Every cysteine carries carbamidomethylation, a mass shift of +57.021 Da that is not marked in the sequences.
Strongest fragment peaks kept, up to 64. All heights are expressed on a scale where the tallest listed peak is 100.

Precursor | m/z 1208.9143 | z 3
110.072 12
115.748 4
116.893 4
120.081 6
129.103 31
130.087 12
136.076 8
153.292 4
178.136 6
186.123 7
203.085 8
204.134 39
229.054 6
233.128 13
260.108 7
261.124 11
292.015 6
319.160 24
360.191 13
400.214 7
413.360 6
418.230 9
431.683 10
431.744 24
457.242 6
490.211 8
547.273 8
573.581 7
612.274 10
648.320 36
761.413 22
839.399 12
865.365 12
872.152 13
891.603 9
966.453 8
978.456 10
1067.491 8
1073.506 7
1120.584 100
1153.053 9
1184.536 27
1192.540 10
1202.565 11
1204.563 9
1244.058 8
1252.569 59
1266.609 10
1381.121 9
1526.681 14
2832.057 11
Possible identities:
1. TVCFYGHLDVQPADRGDGWLTDPYVLTEVDGK at M+1 (highly likely)
Protein's organism: Homo sapiens
Measured neutral mass: 3623.721 Da (M+1 peak)
Order taken from the database: T1-H7, D9-V10, Q11-D17, G18-D22, P23-V25, G31-K32
Assigned peaks: 110.072 [imm(H)], 120.081 [imm(F)], 129.103 [y1-H2O], 130.087 [y1-NH3], 136.076 [imm(Y)], 186.123 [y2-H2O], 204.134 [y2], 233.128 [internal PY-CO], 260.108 [internal VC], 261.124 [internal PY], 319.160 [y3], 360.191 [internal PYV], 400.214 [y4-H2O], 418.230 [y4], 490.211 [b4-H2O], 547.273 [y5], 612.274 [internal PADRGD], 648.320 [y6], 761.413 [y7], 865.365 [b7], 966.453 [b17^2], 978.456 [b8], 1120.584 [y10], 1192.540 [b10], 1202.565 [p-H2O^3], 1244.058 [b22-NH3^2], 1252.569 [b22^2]

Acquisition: Sample: Homo sapiens. Fragmented using HCD.